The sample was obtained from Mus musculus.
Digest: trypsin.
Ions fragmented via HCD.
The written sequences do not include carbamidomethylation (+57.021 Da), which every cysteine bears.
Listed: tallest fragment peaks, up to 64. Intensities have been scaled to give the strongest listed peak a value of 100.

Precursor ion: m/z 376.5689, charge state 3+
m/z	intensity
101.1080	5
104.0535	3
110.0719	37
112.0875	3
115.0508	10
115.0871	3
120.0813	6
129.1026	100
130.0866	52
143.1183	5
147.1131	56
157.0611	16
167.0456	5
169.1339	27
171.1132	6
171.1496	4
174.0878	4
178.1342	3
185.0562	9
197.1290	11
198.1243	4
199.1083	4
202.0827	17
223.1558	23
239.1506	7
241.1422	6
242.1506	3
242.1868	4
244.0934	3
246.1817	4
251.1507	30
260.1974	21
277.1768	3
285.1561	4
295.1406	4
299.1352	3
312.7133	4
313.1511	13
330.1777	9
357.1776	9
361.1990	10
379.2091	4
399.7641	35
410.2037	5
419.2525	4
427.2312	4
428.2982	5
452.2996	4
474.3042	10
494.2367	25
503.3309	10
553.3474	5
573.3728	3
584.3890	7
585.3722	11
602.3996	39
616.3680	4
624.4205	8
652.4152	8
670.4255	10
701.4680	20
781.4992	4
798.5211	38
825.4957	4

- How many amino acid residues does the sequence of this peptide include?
  Its length is 10 residues.

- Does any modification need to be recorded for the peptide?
  No, there is none to report.

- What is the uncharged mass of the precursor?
  M = (m/z − 1.00728) × 3 = 1126.685 Da.

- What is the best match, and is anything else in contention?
  KSNPVVRTVK [0.99]

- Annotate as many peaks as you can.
  y1-H2O (129.10) | y1 (147.11) | y1-NH3 (130.09) | y5 (602.40) | y7 (798.52) | y7(2+) (399.76) | y6 (701.47) | b3-NH3 (313.15) | y5-NH3 (585.37) | y4 (503.33) | b3 (330.18) | int PVVRTV (652.42) | y5-H2O (584.39) | int PVVRT (553.35) | b4-NH3 (410.20) | a1 (101.11) | b2-H2O (198.12) | int PVVR (452.30) | b4 (427.23) | b2-NH3 (199.11) | y7-NH3 (781.50) | y2 (246.18) | int SNP (299.14) | imm(R-NH3) (112.09)